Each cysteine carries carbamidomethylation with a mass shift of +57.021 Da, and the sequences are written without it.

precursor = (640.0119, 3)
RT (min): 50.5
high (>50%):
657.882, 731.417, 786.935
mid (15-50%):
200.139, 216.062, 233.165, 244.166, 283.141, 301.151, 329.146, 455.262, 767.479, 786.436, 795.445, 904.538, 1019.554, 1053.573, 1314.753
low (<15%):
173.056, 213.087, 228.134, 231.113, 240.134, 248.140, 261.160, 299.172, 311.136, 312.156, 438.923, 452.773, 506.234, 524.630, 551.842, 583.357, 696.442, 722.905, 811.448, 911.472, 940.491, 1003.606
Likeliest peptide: (+43.01)-DGIQFPDVVHALKPNPK
Match probability: 70%
Other contenders: something else (confidence 30%)
Identified fragments: y2 244.166, y4 455.262, y4++ 228.134, y5 583.357, y6 696.442, y7 767.479, y8 904.538, y8++ 452.773, y9 1003.606, y10++ 551.842, y12 1314.753, y12++ 657.882, y13++ 731.417, y14++ 795.445, b2 216.062, b3 329.146, y13-NH3++ 722.905, y14-H2O++ 786.436, y14-NH3++ 786.935, b3-H2O 311.136, a3 301.151, int(PD) 213.087, int(GIQ) 299.172, int(PDV) 312.156

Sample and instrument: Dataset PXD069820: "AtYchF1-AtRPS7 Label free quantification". The material is from Arabidopsis thaliana. Sample details: material: whole seedlings; time: 11 days old. Protease: trypsin. Tandem mass spectra were obtained on Orbitrap Fusion Lumos by means of HCD fragmentation.